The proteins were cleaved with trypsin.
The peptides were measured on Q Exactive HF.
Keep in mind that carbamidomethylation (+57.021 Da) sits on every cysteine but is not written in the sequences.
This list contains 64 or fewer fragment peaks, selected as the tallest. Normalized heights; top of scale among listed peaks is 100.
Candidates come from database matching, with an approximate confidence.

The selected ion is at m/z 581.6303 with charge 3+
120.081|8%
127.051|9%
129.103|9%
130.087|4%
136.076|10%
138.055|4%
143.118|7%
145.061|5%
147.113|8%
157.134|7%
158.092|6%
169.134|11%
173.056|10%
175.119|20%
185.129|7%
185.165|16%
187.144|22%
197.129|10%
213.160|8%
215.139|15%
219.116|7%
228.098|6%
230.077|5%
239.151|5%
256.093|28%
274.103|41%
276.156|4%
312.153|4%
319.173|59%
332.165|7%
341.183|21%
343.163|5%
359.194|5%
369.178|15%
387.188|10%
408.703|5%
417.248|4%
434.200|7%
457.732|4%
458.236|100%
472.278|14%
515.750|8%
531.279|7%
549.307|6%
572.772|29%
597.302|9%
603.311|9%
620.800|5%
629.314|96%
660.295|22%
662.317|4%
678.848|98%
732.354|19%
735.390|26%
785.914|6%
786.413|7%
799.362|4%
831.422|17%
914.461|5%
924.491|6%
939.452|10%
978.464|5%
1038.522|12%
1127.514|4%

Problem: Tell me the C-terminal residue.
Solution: It is arginine (R).

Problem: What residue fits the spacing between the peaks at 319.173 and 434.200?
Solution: Subtraction gives 115.027, which matches the residue mass of aspartate (D) (115.027).

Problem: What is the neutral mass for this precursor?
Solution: 1741.869 Da, from (m/z − 1.00728) × 3.

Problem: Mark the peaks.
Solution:
| m/z | ion |
|---|---|
| 175.119 | y(1) |
| 319.173 | y(3) |
| 434.200 | y(4) |
| 660.295 | y(6) |
| 408.703 | y(7)^2+ |
| 458.236 | y(8)^2+ |
| 515.750 | y(9)^2+ |
| 572.772 | y(10)^2+ |
| 629.314 | y(11)^2+ |
| 678.848 | y(12)^2+ |
| 735.390 | y(13)^2+ |
| 785.914 | y(14)^2+ |
| 173.056 | b(2) |
| 274.103 | b(3) |
| 387.188 | b(4) |
| 158.092 | y(1)-NH3 |
| 1127.514 | y(10)-NH3 |
| 620.800 | y(11)-NH3^2+ |
| 256.093 | b(3)-H2O |
| 369.178 | b(4)-H2O |
| 145.061 | a(2) |
| 359.194 | a(4) |
| 185.165 | int(LV-CO) |
| 187.144 | int(TL-CO) |
| 197.129 | int(TL-H2O) |
| 213.160 | int(LV) |
| 215.139 | int(TL) |
| 230.077 | int(ND) |
| 343.163 | int(LND) |
| 786.413 | y(14)^2+ isotope |

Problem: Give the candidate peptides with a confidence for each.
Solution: GDTLVLNDVRPEDSGR 99%
Probable co-eluting peptide: LAM[Oxidation]VEADLER (2+), giving b(2) 185.129, b(3) 332.165, y(3) 417.248, y(5) 603.311, y(6) 732.354, y(7) 831.422, y(8) 978.464